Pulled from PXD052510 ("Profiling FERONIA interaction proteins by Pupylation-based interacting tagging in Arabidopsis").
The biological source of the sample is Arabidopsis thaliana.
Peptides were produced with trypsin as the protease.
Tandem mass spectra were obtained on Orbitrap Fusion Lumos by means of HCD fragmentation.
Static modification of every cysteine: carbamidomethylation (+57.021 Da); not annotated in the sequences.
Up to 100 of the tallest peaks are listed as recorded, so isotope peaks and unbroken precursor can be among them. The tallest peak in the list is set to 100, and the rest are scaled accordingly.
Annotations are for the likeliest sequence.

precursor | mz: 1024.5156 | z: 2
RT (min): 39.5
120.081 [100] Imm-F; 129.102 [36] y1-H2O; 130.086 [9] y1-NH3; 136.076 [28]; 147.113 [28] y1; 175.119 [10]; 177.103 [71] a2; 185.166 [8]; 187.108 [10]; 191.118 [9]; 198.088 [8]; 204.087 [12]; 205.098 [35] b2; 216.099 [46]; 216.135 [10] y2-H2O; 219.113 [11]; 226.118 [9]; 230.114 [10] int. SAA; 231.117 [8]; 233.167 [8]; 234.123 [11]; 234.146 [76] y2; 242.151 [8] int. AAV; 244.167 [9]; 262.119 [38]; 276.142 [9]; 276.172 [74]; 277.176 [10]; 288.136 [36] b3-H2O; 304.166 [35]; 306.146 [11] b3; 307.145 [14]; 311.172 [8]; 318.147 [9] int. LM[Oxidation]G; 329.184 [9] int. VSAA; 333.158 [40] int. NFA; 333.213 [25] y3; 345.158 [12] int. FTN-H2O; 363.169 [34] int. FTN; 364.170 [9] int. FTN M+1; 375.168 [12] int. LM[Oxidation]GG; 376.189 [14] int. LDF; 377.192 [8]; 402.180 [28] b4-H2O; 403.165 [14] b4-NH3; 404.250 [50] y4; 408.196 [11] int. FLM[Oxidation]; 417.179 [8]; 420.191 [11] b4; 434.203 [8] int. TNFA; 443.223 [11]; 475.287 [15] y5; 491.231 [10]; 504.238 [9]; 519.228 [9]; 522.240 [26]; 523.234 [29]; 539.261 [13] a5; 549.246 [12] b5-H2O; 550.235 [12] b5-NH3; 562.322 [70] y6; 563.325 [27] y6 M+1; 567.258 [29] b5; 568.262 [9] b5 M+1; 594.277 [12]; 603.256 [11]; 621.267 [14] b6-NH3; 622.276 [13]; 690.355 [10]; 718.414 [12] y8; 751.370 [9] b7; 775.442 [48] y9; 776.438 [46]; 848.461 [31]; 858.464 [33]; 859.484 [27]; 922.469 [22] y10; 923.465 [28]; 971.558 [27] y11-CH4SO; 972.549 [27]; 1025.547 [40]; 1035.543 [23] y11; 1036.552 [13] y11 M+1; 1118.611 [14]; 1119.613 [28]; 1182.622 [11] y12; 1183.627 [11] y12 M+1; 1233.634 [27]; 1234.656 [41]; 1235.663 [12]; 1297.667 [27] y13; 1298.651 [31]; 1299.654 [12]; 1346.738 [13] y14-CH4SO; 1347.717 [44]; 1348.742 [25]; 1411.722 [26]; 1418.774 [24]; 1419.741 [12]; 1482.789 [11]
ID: GFTNFALDFLM[Oxidation]GGVSAAVSK (0.99)
PTMs: oxidation on M11
Elemental formula: C93H142N22O28S
Precursor error: +4.0 ppm
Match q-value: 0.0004